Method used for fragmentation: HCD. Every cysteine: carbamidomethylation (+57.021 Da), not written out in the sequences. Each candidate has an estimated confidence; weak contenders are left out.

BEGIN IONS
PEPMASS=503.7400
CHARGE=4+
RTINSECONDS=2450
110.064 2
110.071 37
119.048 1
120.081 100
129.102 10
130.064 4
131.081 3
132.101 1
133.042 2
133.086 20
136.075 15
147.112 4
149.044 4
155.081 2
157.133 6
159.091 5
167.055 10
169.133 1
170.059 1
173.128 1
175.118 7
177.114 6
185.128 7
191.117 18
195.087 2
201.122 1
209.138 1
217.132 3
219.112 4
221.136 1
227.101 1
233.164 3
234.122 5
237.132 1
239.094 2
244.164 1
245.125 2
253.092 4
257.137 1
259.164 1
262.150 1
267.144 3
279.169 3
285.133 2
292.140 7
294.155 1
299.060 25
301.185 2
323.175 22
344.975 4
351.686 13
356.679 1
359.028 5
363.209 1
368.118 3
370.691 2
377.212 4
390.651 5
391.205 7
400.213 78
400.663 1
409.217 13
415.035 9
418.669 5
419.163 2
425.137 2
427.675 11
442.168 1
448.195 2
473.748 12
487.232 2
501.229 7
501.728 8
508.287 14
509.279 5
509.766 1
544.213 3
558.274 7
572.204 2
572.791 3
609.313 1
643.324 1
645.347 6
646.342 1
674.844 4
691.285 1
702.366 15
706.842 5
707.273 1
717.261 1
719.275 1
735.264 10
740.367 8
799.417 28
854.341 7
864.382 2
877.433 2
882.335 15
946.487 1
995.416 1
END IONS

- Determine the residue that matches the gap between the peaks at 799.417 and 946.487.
  Difference 147.070, in line with phenylalanine (F) (residue mass 147.068).

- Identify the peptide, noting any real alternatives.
    YFHDDGFLAFPGHVFSR 99%

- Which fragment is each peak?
  120.081	Imm-F
400.213	y(7)++
110.071	Imm-H
799.417	y(7)
323.175	y(5)++
191.117	int. AF-CO
136.075	Imm-Y
702.366	y(6)
882.335	b(7)
508.287	y(4)
409.217	y(3)
351.686	y(6)++
473.748	y(8)++
735.264	b(6)
175.118	y(1)
185.128	int. LA
854.341	a(7)
292.140	int. PGH
391.205	y(3)-H2O
645.347	y(5)
157.133	int. LA-CO
219.112	int. AF
253.092	int. HD
368.118	int. HDD
267.144	y(7)+++
285.133	int. FH
245.125	y(2)-NH3
195.087	int. GH
425.137	int. HDDG
155.081	int. PG
448.195	b(3)
262.150	y(2)
707.273	a(6)
237.132	int. HV
717.261	b(6)-H2O
946.487	y(8)
209.138	int. HV-CO
257.137	int. FH-CO
294.155	int. GHV
995.416	b(8)

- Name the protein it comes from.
  Basement membrane-specific heparan sulfate proteoglycan core protein (HSPG2, P98160), residues 4205 to 4221.

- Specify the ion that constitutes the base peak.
  You are looking at Imm-F at m/z 120.081, which corresponds to the immonium ion of phenylalanine.